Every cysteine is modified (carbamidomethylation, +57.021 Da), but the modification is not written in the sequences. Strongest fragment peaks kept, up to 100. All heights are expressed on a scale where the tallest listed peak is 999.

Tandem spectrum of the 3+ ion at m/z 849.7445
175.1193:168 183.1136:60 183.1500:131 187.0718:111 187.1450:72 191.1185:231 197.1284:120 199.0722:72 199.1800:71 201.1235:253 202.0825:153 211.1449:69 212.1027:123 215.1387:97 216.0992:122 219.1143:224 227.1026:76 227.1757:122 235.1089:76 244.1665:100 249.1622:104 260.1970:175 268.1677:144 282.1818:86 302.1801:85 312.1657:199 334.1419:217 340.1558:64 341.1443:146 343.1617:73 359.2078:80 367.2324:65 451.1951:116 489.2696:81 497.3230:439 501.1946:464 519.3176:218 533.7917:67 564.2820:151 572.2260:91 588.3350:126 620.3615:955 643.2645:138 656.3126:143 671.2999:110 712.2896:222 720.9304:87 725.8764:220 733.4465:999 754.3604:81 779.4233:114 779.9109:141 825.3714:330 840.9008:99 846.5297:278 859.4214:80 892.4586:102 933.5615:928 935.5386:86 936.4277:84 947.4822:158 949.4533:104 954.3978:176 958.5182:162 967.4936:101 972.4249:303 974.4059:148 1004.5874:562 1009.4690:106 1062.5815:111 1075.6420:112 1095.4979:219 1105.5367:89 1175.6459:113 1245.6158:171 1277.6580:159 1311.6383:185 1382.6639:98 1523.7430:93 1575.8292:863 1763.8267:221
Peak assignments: [(183.1136, "internal-SL-H2O"), (187.0718, "internal-DA"), (187.1450, "internal-LT-CO"), (191.1185, "a2"), (197.1284, "internal-LT-H2O"), (199.1800, "internal-LL-CO"), (201.1235, "internal-SL"), (202.0825, "internal-GSG"), (215.1387, "internal-LT"), (219.1143, "b2"), (227.1026, "internal-EP"), (227.1757, "internal-LL"), (260.1970, "y2"), (367.2324, "y7²⁺"), (451.1951, "b4-H2O"), (501.1946, "internal-PGSGSD"), (519.3176, "y5"), (620.3615, "y6"), (733.4465, "y7"), (779.4233, "y17-H2O²⁺"), (779.9109, "y17-NH3²⁺"), (825.3714, "b7-H2O"), (846.5297, "y8"), (933.5615, "y9"), (954.3978, "b8-H2O"), (972.4249, "b8"), (1004.5874, "y10"), (1075.6420, "y11"), (1575.8292, "y17")]
Top hit: FASYCLTEPGSGSDAASLLTSATLK
Certainty: 90%
Next best: none in contention
Mods: only the fixed ones | Elemental formula: C110H175N27O40S | Calculated monoisotopic mass: 2546.2210 Da | Precursor mass error: -3.7 ppm | Bonds covered: 10 of 24 | Organism: Danio rerio | Measured neutral mass: 2546.212 Da

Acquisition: The biological material was derived from Danio rerio. Sample details: material: regenerating mandible tissue. Digestion of the proteins employed trypsin. Spectra were acquired on Q Exactive HF. Note that fragments of known charge are reported as if singly charged.